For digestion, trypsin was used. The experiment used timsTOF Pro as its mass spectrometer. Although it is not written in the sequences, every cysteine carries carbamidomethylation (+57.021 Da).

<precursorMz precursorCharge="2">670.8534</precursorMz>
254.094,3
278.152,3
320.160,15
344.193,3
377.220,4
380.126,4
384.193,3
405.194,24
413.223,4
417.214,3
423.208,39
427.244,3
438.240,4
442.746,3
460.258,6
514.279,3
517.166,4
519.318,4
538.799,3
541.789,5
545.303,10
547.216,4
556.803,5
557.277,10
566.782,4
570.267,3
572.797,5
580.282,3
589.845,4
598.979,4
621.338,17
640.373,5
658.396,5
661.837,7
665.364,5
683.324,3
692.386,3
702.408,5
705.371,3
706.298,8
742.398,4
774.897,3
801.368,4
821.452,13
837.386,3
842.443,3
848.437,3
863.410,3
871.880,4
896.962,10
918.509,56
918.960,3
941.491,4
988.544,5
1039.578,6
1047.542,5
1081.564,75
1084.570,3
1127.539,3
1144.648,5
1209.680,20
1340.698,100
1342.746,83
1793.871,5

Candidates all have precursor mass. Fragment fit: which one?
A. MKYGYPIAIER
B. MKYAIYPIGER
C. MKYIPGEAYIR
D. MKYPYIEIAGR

Answer: D, MKYPYIEIAGR.

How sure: firm, 99%
Marked peaks:
1081.56  y9
918.51  y8
423.21  b3
405.19  b3-H2O
1209.68  y10
821.45  y7
545.30  y5
661.84  p-H2O++
658.40  y6
640.37  y6-H2O
683.32  b5